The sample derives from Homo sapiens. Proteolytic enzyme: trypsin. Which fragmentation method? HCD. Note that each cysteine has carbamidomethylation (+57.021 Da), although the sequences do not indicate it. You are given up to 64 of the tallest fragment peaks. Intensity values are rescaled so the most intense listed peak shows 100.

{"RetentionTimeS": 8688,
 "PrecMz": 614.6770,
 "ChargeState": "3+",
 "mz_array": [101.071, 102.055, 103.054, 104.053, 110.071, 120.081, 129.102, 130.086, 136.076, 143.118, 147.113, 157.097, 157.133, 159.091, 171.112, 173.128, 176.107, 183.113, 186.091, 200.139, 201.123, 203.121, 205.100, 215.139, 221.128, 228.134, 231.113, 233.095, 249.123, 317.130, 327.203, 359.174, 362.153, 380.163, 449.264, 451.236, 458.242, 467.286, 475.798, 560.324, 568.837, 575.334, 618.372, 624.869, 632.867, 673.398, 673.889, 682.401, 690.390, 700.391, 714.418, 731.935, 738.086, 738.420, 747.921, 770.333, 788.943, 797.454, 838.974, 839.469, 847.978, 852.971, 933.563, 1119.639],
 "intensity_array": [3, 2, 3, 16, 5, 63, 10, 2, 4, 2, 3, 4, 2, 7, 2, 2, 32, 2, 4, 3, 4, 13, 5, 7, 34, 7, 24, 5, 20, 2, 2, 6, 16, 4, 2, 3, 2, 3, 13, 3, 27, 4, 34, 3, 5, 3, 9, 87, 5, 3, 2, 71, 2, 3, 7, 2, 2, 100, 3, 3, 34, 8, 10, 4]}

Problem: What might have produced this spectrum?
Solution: FTMVQVWPVRQVRPV
P(correct): 99%

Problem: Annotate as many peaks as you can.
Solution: Imm-Q at 101.07, Imm-M at 104.05, Imm-F at 120.08, Imm-W at 159.09, int VQ-CO at 200.14, int TM-CO at 205.10, y2 at 215.14, a2 at 221.13, int VQ at 228.13, b2-H2O at 231.11, int TM at 233.10, b2 at 249.12, int VQV at 327.20, int MVQ at 359.17, b3-H2O at 362.15, b3 at 380.16, int MVQV at 458.24, y8-NH3 2+ at 467.29, y8 2+ at 475.80, y9-NH3 2+ at 560.32, y9 2+ at 568.84, y10 2+ at 618.37, y11-NH3 2+ at 673.89, y11 2+ at 682.40, y12 2+ at 731.94, y13-NH3 2+ at 788.94, y13 2+ at 797.45, y14-H2O 2+ at 838.97, y14-NH3 2+ at 839.47, y14 2+ at 847.98, y8-NH3 at 933.56, y9-NH3 at 1119.64

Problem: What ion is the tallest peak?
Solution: m/z 797.454 is y13 2+: the last 13 residues (MVQVWPVRQVRPV), charge 2+.

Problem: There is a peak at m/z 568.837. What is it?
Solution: The signal at m/z 568.837 corresponds to y9 2+, namely the last 9 residues (WPVRQVRPV), charge 2+.

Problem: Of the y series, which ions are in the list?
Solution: y2, y8, y9, y10, y11, y12, y13 and y14.